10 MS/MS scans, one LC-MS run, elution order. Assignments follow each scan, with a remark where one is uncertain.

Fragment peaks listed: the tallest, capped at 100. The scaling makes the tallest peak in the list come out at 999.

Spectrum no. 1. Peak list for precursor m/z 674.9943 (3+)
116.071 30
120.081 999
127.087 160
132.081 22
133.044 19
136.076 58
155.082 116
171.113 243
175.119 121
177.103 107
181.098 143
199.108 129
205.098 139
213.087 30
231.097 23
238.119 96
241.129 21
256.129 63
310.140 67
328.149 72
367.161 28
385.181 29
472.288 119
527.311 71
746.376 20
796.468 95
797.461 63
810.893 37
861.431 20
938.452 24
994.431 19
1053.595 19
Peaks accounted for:
175.119 y1
472.288 y4
796.468 y7
527.311 y9^2+
746.376 y12^2+
810.893 y13^2+
938.452 y16^2+
205.098 b2
177.103 a2
127.087 int(GP-CO)
155.082 int(GP)
171.113 int(PT-CO)
181.098 int(PT-H2O)
199.108 int(PT)
213.087 int(TE-H2O)
231.097 int(TE)
238.119 int(GPT-H2O)
256.129 int(GPT)
310.140 int(PTE-H2O)
328.149 int(PTE)
120.081 imm(F)
133.044 imm(C(cam))
136.076 imm(Y)
Proposed peptide: FGPTEYC[Carbamidomethyl]N[Deamidated]TRPVQPISR [high, 98%]
Formula: C88H135N25O28S
Protein: Scleritin (I1VRM5)
Precursor neutral mass: 2021.961 Da
Order not fixed by the main ion series: P3-T4, Y6-N8, T9-R10, P11-Q13, P14-S16

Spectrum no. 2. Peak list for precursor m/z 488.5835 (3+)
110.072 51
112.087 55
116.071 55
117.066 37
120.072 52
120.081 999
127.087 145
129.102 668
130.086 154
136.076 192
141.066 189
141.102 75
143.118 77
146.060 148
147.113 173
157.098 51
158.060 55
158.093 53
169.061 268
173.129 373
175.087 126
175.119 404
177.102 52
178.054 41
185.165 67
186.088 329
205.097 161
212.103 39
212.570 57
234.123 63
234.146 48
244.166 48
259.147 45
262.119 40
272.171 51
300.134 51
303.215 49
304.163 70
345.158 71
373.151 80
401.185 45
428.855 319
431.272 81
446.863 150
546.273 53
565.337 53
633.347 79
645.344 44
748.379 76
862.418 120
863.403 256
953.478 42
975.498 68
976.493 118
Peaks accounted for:
175.119 y1
303.215 y2
431.272 y3
633.347 y4
748.379 y5
862.418 y6
975.498 y7
186.088 b2
169.061 b2-NH3
373.151 b4-NH3
158.093 a2
112.087 imm(R-NH3)
120.081 imm(F)
Proposed peptide: ANFGVLNDW[Oxidation]QKR [fairly high, 90%]
Formula: C65H98N20O19
Protein: Scleritin (I1VRM5)
Precursor neutral mass: 1462.729 Da
Order not fixed by the main ion series: A1-N2, F3-V5

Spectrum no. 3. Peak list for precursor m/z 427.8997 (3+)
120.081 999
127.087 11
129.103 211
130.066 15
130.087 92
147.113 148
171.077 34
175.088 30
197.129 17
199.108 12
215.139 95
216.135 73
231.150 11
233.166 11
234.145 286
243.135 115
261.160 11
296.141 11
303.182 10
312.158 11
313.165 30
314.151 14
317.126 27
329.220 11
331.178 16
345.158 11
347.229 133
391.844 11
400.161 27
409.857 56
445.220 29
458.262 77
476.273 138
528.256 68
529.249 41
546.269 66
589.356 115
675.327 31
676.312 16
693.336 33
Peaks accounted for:
147.113 y1
234.145 y2
347.229 y3
476.273 y4
589.356 y5
331.178 b2
445.220 b3
546.269 b4
693.336 b5
129.103 y1-H2O
130.087 y1-NH3
216.135 y2-H2O
329.220 y3-H2O
458.262 y4-H2O
313.165 b2-H2O
314.151 b2-NH3
528.256 b4-H2O
675.327 b5-H2O
676.312 b5-NH3
303.182 a2
215.139 int(IE-CO)
233.166 int(FI-CO)
243.135 int(IE)
261.160 int(FI)
317.126 int(W[Oxidation]N)
120.081 imm(F)
Proposed peptide: KW[Oxidation]NTFIELSK [medium, 75%]
Precursor neutral mass: 1280.677 Da

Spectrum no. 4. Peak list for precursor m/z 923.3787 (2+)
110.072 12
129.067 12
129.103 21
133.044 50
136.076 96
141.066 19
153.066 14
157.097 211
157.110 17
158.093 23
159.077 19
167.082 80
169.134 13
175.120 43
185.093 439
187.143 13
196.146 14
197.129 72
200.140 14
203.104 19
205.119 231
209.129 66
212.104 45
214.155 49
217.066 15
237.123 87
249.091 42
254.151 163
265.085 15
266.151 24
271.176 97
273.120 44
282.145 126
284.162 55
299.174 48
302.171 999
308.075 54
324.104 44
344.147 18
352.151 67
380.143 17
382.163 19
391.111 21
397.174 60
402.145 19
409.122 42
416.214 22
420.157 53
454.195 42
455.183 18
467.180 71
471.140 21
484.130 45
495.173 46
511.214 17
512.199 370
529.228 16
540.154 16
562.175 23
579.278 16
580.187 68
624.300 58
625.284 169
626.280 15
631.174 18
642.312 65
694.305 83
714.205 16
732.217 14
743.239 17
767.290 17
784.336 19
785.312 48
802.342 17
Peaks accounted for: -
Proposed peptide: unidentified
Precursor neutral mass: 1844.743 Da

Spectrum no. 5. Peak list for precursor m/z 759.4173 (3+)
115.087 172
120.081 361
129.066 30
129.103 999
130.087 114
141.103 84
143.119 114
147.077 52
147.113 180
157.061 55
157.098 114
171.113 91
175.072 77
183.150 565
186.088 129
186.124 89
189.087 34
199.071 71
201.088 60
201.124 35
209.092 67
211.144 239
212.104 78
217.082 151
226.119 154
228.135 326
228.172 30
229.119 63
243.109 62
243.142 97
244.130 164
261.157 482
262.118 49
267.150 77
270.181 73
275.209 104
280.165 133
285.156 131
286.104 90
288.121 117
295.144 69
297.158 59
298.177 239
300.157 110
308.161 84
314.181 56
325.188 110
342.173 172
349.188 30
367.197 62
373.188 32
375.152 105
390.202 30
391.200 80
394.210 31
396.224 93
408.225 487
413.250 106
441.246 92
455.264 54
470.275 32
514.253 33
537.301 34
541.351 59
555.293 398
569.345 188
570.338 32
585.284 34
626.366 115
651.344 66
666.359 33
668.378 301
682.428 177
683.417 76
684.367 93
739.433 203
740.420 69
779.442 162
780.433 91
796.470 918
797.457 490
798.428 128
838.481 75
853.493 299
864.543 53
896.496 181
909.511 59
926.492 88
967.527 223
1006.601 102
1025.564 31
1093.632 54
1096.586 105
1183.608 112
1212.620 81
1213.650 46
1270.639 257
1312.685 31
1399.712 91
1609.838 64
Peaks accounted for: -
Proposed peptide: not identified
Precursor neutral mass: 2275.230 Da

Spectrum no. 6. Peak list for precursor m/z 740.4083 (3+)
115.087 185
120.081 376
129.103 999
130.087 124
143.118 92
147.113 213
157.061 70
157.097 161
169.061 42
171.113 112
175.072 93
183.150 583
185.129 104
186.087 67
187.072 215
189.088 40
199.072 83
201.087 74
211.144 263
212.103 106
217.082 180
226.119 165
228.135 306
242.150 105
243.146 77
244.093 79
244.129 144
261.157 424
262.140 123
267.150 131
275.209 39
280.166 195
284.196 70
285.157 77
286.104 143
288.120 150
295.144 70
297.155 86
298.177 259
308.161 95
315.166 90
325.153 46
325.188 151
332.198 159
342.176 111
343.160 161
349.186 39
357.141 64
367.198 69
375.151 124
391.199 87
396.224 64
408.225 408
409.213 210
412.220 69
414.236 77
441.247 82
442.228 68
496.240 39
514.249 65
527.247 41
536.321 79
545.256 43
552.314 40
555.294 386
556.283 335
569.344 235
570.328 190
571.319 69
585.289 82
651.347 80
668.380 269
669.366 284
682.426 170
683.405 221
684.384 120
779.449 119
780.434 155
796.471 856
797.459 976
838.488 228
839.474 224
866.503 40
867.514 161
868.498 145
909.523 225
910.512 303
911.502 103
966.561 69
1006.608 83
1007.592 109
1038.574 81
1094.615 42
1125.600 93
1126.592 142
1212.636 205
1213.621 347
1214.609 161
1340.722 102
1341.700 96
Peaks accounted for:
147.113 y1
261.157 y2
408.225 y3
555.294 y4
668.380 y5
838.488 y7
909.523 y8
1038.574 y9
1125.600 y10
1212.636 y11
414.236 b4
570.328 b6
683.405 b7
797.459 b8
1007.592 b10
1094.615 b11
129.103 y1-H2O
130.087 y1-NH3
243.146 y2-H2O
244.129 y2-NH3
391.199 y3-NH3
651.347 y5-NH3
211.144 b2-NH3
396.224 b4-H2O
552.314 b6-H2O
779.449 b8-H2O
780.434 b8-NH3
242.150 int(AVA)
244.093 int(GQ[Deamidated]G)
280.166 int(PLS-H2O)
284.196 int(VAL)
288.120 int(SEA)
298.177 int(PLS)
325.188 int(INP)
332.198 int(ALF)
343.160 int(VGQ[Deamidated]G)
375.151 int(SSEA)
412.220 int(NPLS)
514.249 int(PLSSE)
585.289 int(PLSSEA)
120.081 imm(F)
Proposed peptide: KVGQ[Deamidated]GVINPLSSEAVALFFNK [low, 60%]; alternatively KVGQGVIN[Deamidated]PLSSEAVALFFNK [very low, 30%]
Protein: Scleritin (I1VRM5)
Precursor neutral mass: 2218.203 Da

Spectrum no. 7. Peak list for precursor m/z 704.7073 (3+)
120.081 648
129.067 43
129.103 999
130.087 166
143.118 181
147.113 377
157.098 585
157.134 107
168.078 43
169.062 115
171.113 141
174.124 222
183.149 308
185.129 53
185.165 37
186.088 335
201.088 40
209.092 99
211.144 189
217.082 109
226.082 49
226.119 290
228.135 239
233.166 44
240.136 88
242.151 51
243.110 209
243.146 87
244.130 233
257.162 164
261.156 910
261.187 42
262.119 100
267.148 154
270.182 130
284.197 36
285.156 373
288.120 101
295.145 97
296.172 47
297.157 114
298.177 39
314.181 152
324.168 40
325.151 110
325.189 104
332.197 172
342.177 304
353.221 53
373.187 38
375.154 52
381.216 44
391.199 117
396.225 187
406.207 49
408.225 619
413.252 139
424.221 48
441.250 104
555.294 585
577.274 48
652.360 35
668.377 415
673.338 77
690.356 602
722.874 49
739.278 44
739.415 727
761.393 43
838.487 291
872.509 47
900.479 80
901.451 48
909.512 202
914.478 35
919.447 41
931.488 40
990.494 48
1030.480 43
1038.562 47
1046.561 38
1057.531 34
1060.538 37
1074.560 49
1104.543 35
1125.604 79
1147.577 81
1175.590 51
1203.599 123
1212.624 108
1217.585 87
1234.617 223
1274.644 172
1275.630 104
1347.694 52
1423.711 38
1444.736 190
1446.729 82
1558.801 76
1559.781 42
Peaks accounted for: -
Proposed peptide: unidentified
Precursor neutral mass: 2111.100 Da

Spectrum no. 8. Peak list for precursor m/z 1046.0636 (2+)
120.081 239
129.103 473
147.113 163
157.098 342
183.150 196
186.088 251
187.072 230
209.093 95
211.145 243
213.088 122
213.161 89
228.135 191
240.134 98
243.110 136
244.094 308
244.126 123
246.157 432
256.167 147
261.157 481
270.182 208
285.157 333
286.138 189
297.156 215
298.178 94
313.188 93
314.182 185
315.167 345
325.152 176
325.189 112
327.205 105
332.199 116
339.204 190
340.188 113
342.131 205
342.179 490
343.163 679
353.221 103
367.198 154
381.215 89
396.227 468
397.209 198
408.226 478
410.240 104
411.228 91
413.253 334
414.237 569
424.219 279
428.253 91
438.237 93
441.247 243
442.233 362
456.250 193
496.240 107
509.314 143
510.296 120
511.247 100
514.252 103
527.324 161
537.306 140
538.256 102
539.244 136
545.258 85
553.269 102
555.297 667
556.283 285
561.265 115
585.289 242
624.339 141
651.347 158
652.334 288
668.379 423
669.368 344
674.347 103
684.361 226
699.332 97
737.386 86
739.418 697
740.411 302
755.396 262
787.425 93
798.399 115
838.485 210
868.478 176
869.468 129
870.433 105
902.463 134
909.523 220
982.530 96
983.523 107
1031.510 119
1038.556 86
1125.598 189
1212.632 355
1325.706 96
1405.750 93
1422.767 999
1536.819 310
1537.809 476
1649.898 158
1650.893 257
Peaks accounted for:
147.113 y1
261.157 y2
408.226 y3
555.297 y4
668.379 y5
739.418 y6
838.485 y7
909.523 y8
1038.556 y9
1125.598 y10
1212.632 y11
1325.706 y12
1422.767 y13
1649.898 y15
157.098 b2
286.138 b3
343.163 b4
442.233 b5
1536.819 b16
325.152 b4-H2O
424.219 b5-H2O
537.306 b6-H2O
651.347 b7-H2O
652.334 b7-NH3
1405.750 b15-H2O
129.103 a2
315.167 a4
414.237 a5
183.150 int(PL-CO)
187.072 int(GQ[Deamidated])
211.145 int(PL)
213.161 int(VI)
228.135 int(IN)
244.094 int(GQ[Deamidated]G)
270.182 int(GVI)
298.178 int(PLS)
325.189 int(INP)
327.205 int(VIN)
332.199 int(ALF)
514.252 int(PLSSE)
585.289 int(PLSSEA)
120.081 imm(F)
1650.893 y15 13C
Proposed peptide: VGQ[Deamidated]GVINPLSSEAVALFFNK [medium, 75%]; alternatively VGQGVIN[Deamidated]PLSSEAVALFFNK [very low, 10%]
Protein: Scleritin (I1VRM5)
Precursor neutral mass: 2090.113 Da

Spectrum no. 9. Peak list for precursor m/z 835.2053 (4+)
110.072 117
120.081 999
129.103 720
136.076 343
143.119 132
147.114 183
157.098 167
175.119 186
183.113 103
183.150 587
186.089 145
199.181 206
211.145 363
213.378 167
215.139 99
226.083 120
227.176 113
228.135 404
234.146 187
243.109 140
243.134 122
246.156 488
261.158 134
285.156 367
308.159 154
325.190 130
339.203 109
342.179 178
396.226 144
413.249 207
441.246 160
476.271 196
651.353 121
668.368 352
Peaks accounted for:
147.114 y1
234.146 y2
476.271 y4
157.098 b2
285.156 b3
342.179 b4
441.246 b5
668.368 b7
651.353 b7-NH3
129.103 a2
413.249 a5
183.150 int(PL-CO)
186.089 int(GQ)
211.145 int(PL)
215.139 int(IE-CO)
228.135 int(IN)
243.109 int(GQG)
243.134 int(IE)
325.190 int(INP)
120.081 imm(F)
Proposed peptide: VGQGVINPLSSEAVALFFNKKWNTFIELSK as its M+1 isotope [medium, 75%]; alternatively VGQGVINPLSSEAVALFFN[Deamidated]KKWNTFIELSK [very low, 5%]
Protein: Scleritin (I1VRM5)
Precursor neutral mass: 3336.792 Da (M+1 peak)

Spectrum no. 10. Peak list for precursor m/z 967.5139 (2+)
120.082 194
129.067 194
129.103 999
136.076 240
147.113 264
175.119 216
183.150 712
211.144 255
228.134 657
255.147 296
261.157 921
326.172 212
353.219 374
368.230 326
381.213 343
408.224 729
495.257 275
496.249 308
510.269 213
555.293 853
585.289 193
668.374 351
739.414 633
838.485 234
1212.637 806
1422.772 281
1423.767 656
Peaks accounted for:
147.113 y1
261.157 y2
408.224 y3
555.293 y4
668.374 y5
739.414 y6
838.485 y7
1212.637 y11
1422.772 y13
129.103 y1-H2O
381.213 b4-NH3
495.257 b5-NH3
183.150 int(PL-CO)
211.144 int(PL)
228.134 int(IN)
585.289 int(PLSSEA)
120.082 imm(F)
Proposed peptide: QGVINPLSSEAVALFFNK [fairly high, 90%]
Formula: C89H140N22O26
Protein: Scleritin (I1VRM5)
Precursor neutral mass: 1933.013 Da
Order not fixed by the main ion series: Q1-N5, P6-L7, S8-A11

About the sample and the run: Material from Corallium rubrum was analysed. The study characterises the proteins of the organic matrix of the two calcite biominerals of the Mediterranean red coral, the axial skeleton and the sclerites, to understand octocoral biomineralization and its evolution. Pooled axial skeleton and sclerite material was decalcified and split into acid-soluble and acid-insoluble organic matrix fractions, each analysed once by LC-MS/MS. Digestion protease: trypsin. Acquired on Q Exactive HF.